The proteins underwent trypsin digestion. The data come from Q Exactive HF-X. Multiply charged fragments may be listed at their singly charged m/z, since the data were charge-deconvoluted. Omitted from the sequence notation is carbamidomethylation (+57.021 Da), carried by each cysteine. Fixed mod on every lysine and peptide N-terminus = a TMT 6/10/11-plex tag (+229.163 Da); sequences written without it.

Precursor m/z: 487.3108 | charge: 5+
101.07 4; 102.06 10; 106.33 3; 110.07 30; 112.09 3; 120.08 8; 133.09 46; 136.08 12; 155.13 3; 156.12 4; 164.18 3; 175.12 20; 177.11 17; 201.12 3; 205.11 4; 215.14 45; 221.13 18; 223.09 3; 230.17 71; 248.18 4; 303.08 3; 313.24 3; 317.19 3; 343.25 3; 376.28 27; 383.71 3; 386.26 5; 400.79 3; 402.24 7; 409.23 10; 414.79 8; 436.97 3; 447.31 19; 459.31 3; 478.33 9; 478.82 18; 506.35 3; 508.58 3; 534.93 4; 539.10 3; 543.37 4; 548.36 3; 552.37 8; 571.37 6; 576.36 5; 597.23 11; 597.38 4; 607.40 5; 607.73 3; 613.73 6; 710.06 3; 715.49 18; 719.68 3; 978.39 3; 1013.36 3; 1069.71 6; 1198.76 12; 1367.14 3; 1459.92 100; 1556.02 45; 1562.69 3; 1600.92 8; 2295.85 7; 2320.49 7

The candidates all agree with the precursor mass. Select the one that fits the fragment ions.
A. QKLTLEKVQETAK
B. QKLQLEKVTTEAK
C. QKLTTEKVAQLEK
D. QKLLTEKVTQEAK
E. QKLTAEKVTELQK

B, that is, QKLQLEKVTTEAK. Matched fragment ions of the b and y series: 5 for A, 10 for B, 3 for C, 5 for D and 3 for E.

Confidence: firm
Fragment annotation: 376.28: y1, 447.31: y2, 576.36: y3, 715.49: b2, 414.79: b3(2+), 478.82: b4(2+), 1069.71: b5, 1198.76: b6, 1556.02: b7, 552.37: b8(3+), 101.07: imm(Q), 102.06: imm(E), 230.17: intact tag